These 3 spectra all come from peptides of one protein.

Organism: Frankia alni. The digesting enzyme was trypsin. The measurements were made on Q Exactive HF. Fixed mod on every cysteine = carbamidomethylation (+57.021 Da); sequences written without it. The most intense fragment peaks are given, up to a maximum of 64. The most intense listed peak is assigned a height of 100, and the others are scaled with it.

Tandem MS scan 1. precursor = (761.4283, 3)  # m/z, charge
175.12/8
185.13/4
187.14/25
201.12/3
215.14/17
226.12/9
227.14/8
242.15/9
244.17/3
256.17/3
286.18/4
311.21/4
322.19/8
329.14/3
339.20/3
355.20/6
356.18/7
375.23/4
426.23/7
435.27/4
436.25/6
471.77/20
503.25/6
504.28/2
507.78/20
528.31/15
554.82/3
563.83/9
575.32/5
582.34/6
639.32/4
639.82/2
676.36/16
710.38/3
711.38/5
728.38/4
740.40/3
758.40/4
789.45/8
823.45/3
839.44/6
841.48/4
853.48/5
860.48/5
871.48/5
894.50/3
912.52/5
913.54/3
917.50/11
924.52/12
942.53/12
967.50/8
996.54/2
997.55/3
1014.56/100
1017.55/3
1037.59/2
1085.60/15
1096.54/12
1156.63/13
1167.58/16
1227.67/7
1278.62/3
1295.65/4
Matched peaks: 175.12 = y1+, 375.23 = y3+, 504.28 = y4+, 575.32 = y5+, 676.36 = y6+, 789.45 = y7+, 860.48 = y8+, 917.50 = y9+, 1014.56 = y10+, 507.78 = y10++, 1085.60 = y11+, 1156.63 = y12+, 1227.67 = y13+, 215.14 = b2+, 286.18 = b3+, 758.40 = b9+, 871.48 = b10+, 942.53 = b11+, 426.23 = b5-H2O+, 740.40 = b9-H2O+, 853.48 = b10-H2O+, 924.52 = b11-H2O+, 187.14 = a2+, 185.13 = int LA, 201.12 = int SL, 226.12 = int APG, 242.15 = int LAG, 256.17 = int ALA, 339.20 = int PGAI
Match: TLAGTGSVALALAAAPGAITAESLR 99%

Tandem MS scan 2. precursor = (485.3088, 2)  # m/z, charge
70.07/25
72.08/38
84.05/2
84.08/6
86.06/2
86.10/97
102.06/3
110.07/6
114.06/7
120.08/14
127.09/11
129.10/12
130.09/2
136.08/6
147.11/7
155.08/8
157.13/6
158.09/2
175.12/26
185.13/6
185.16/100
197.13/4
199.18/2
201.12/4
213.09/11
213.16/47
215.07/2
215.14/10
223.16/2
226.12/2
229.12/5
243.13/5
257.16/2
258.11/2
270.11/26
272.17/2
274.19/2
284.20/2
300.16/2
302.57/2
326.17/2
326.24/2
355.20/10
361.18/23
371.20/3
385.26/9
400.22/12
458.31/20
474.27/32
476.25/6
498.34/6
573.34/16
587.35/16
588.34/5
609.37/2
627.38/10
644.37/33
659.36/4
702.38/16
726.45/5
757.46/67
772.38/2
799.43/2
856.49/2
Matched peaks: 175.12 = y1+, 274.19 = y2+, 458.31 = y4+, 573.34 = y5+, 644.37 = y6+, 757.46 = y7+, 213.16 = b2+, 326.24 = b3+, 158.09 = y1-NH3+, 257.16 = y2-NH3+, 185.16 = a2+, 157.13 = int LA-CO, 185.13 = int LA, 258.11 = int ADA, 284.20 = int VLA, 300.16 = int LAD, 371.20 = int LADA, 72.08 = immonium V, 86.10 = immonium L/I
Match: LVLADALVR 99%

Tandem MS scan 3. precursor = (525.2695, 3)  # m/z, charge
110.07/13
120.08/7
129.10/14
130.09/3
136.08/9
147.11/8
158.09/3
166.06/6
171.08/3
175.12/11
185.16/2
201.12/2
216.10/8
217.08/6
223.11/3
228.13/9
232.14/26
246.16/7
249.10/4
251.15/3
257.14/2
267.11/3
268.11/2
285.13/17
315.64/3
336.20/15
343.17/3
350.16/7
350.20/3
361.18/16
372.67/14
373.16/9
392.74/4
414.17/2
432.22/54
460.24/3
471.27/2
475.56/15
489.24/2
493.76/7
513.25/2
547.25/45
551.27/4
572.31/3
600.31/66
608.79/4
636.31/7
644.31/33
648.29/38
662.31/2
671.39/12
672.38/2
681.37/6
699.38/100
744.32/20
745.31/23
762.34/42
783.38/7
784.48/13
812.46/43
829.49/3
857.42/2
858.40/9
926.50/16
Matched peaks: 175.12 = y1+, 232.14 = y2+, 361.18 = y3+, 432.22 = y4+, 547.25 = y5+, 648.29 = y6+, 762.34 = y7+, 216.10 = b3+, 471.27 = b5+, 600.31 = b6+, 699.38 = b7+, 350.20 = b7++, 812.46 = b8+, 926.50 = b9+, 158.09 = y1-NH3+, 343.17 = y3-H2O+, 315.64 = y6-H2O++, 744.32 = y7-H2O+, 745.31 = y7-NH3+, 372.67 = y7-H2O++, 373.16 = y7-NH3++, 858.40 = y8-NH3+, 681.37 = b7-H2O+, 671.39 = a7+, 217.08 = int TD, 228.13 = int LN
Match: GGTRVEVLNTDAEGR 99%

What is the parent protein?
Probable cytosol aminopeptidase (pepA, Q0RFF5).

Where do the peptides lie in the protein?
TLAGTGSVALALAAAPGAITAESLR (95-119), GGTRVEVLNTDAEGR (330-344), LVLADALVR (345-353).

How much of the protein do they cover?
49 of 505 residues covered (10%).